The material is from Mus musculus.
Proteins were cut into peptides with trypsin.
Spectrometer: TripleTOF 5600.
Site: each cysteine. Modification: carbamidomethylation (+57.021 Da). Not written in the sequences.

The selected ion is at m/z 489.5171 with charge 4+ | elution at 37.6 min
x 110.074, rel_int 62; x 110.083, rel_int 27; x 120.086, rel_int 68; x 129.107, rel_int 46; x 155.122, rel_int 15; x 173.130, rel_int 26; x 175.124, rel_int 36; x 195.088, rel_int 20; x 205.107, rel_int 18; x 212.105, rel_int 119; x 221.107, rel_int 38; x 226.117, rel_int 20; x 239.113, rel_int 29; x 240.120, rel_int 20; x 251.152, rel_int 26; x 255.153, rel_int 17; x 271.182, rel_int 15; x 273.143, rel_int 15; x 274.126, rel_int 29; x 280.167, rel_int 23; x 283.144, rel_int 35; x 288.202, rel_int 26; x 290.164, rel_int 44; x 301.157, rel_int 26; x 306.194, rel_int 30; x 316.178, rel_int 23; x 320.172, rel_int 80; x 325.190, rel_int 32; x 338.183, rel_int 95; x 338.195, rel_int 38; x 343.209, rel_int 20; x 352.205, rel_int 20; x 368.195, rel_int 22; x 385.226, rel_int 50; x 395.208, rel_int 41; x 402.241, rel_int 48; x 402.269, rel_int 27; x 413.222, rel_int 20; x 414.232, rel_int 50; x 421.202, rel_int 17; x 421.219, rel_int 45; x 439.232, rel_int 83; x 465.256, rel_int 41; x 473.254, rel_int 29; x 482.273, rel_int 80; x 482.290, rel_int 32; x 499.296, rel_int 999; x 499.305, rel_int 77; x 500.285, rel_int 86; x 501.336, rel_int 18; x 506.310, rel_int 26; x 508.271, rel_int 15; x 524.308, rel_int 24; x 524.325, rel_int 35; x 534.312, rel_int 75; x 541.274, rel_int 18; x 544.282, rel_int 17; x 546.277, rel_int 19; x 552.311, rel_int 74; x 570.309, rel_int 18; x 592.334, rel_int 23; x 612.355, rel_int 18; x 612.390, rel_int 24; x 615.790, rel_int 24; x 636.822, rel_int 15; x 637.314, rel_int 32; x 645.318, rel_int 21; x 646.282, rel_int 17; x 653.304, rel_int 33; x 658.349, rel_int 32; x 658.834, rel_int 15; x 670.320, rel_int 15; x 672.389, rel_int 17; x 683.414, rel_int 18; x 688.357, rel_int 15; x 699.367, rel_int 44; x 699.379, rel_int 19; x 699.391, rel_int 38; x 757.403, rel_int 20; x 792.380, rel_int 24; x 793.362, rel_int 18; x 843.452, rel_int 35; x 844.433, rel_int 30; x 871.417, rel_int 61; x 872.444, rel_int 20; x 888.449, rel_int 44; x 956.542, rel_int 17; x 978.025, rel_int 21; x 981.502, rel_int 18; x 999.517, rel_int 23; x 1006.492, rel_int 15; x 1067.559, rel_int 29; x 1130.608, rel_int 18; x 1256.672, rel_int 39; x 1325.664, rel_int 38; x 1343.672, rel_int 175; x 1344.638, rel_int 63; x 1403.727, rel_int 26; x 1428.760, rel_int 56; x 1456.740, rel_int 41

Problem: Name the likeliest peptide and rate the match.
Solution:
1. SLHTLFGDKLCAIPNLR (99%)

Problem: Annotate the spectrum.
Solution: 110.074 -> imm. H, 173.130 -> a2, 239.113 -> internal HT, 271.182 -> y2-NH3, 288.202 -> y2, 320.172 -> b3-H2O, 338.183 -> b3, 385.226 -> y3-NH3, 402.241 -> y3, 414.232 -> internal GDKL, 421.219 -> b4-H2O, 439.232 -> b4, 473.254 -> internal KLCA, 482.273 -> y4-NH3, 499.296 -> y4, 534.312 -> b5-H2O, 552.311 -> b5, 612.390 -> y5, 636.822 -> b11 2+, 683.414 -> y6, 699.379 -> b6, 843.452 -> y7, 871.417 -> b8, 956.542 -> y8, 978.025 -> precursor 2+, 981.502 -> b9-H2O, 999.517 -> b9, 1256.672 -> y11, 1325.664 -> b12-H2O, 1343.672 -> b12, 1403.727 -> y12, 1428.760 -> a13, 1456.740 -> b13

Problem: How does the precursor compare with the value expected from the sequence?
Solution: Compared with the calculated m/z (489.5187), the error amounts to -3.3 ppm.

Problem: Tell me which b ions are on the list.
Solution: b3, b4, b5, b6, b8, b9, b11, b12 and b13.

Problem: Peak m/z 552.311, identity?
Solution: Assignment for m/z 552.311: b5, i.e. the first 5 residues (SLHTL), charge 1+.